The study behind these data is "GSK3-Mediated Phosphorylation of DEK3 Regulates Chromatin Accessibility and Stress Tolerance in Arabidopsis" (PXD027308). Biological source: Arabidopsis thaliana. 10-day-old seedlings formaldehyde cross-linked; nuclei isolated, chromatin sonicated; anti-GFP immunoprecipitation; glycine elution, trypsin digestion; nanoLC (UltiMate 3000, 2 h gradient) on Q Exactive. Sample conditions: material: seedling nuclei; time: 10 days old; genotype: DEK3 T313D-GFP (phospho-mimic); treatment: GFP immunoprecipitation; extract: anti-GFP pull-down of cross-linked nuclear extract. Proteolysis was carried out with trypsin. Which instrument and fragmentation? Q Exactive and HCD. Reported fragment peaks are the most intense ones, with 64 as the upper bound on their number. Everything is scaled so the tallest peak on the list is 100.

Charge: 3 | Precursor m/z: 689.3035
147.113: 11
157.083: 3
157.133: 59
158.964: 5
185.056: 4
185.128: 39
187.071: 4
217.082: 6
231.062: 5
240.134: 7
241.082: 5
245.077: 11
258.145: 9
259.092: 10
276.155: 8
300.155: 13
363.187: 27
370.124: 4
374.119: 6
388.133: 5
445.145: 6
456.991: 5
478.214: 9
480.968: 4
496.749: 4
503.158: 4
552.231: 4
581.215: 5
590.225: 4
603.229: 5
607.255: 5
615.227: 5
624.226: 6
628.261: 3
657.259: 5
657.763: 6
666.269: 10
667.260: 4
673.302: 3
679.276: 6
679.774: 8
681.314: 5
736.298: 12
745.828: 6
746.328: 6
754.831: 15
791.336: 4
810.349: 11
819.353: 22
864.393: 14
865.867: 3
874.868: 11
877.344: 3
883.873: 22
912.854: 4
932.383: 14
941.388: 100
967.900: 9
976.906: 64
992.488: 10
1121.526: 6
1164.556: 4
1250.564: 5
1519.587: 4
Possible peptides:
1) LADEEEEEEKKEEDSEK: 99%
Mass error: +1.3 ppm; Cleavages seen: 15 of 16; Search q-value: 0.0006; Measured neutral mass: 2064.889 Da
Explained peaks: 941.388: y15^2+; 976.906: y16^2+; 157.133: a2; 185.128: b2; 363.187: y3; 883.873: y14^2+; 819.353: y13^2+; 754.831: y12^2+; 932.383: y15-H2O^2+; 864.393: y7; 300.155: b3; 736.298: y6; 874.868: y14-H2O^2+; 245.077: internal-DE; 810.349: y13-H2O^2+; 147.113: y1; 992.488: y8; 259.092: internal-EE; 967.900: y16-H2O^2+; 258.145: y2-H2O; 478.214: y4; 276.155: y2; 217.082: internal-SE; 746.328: y12-H2O^2+ isotope; 745.828: y12-H2O^2+; 374.119: internal-DEE; 1121.526: y9; 607.255: y5; 241.082: internal-EE-H2O; 1250.564: y10; 388.133: internal-EEE; 496.749: y8^2+; 187.071: internal-AD; 370.124: internal-EEE-H2O; 503.158: internal-DEEE; 590.225: y5-NH3